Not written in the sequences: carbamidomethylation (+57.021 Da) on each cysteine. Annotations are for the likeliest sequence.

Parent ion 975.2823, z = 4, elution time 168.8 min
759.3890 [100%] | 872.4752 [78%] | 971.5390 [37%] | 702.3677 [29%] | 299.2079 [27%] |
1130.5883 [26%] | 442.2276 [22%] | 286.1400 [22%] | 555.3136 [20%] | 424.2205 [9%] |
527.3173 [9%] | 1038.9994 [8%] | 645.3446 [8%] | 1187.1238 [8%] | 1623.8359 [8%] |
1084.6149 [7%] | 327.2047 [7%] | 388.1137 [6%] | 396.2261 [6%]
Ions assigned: 286.1400 GID internal, 299.2079 a4, 327.2047 b4, 424.2205 b5-H2O, 442.2276 b5, 527.3173 a6, 555.3136 b6, 645.3446 y5, 702.3677 y6, 759.3890 y7, 872.4752 y8, 971.5390 y9, 1084.6149 y10
Interpretation: GVGIDIPTVQTIAQEIKEVHDSGIEIALVIGGGNLWR - 90%
Theoretical neutral mass: 3897.1000 Da | Matched intensity: 86% | Cleavages seen: 9 of 36 | Protein match: Uridylate kinase (pyrH, Q8DSY1) | Protein positions: 23-59 | Species: Streptococcus mutans | Precursor neutral mass: 3897.100 Da | Stretches of unproven order: G1-I4, P7-A27, G33-R37

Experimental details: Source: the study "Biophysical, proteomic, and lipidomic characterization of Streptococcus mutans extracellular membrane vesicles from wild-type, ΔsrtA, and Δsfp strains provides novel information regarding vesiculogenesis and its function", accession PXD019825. The sample was prepared from Streptococcus mutans serotype C. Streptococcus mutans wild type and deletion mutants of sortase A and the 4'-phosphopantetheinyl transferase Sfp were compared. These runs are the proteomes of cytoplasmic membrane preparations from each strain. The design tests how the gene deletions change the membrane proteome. Conditions of this sample: material: cytoplasmic membrane; medium: Terleckyj defined medium; genotype: srtA deletion. Digestion of the proteins employed trypsin. Spectra were acquired on Q Exactive HF.